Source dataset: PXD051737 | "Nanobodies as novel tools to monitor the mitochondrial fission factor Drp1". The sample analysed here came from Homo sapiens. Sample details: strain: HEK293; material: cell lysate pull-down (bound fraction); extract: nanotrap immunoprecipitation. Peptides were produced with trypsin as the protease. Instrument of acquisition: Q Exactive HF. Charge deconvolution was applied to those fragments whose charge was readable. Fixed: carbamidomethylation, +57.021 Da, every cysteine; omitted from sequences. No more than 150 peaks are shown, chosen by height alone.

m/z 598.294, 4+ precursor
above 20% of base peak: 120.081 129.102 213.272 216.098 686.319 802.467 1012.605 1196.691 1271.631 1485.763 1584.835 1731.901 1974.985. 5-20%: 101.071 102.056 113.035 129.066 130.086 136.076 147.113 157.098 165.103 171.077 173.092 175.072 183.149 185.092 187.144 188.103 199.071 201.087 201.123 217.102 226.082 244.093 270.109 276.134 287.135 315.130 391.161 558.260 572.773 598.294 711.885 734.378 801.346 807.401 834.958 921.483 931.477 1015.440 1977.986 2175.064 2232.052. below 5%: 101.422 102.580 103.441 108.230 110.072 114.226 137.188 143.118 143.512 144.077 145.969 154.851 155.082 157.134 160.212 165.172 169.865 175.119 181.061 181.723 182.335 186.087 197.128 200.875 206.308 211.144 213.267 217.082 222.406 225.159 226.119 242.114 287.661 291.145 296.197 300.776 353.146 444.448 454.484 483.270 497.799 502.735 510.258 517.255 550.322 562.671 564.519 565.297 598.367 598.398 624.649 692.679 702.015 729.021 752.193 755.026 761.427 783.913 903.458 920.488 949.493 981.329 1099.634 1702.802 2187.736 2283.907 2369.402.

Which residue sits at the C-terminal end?
Lysine, K.

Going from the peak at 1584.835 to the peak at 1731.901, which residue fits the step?
Observed difference: 147.066. Matching residue: phenylalanine (F). Residue mass: 147.068.

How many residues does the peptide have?
Peptide length = 21 residues.

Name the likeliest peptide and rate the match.
TNAENEFVTIKKDVDGAYM(+15.99)TK (prob. 0.99)

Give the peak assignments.
ion	m/z
y1	147.113
y4	558.260
y6	686.319
y7	801.346
y9	1015.440
y11	1271.631
y13	1485.763
y14	1584.835
y15	1731.901
y17	1974.985
y18^3	702.015
y19	2175.064
b2	216.098
b3	287.135
y1-H2O	129.102
y1-NH3	130.086
y5-CH4SO	565.297
y13-H2O^2	734.378
y14-H2O^2	783.913
b2-NH3	199.071
b3-NH3	270.109
a2	188.103
precursor^4	598.294
int GA-CO	101.071
int GA	129.066
int AE-CO	173.092
int NA	186.087
int AE	201.087
int VT	201.123
int EN-H2O	226.082
int EN	244.093
int NAE	315.130
int NEF	391.161
imm. E	102.056
imm. F	120.081
imm. Y	136.076
b2 isotope	217.102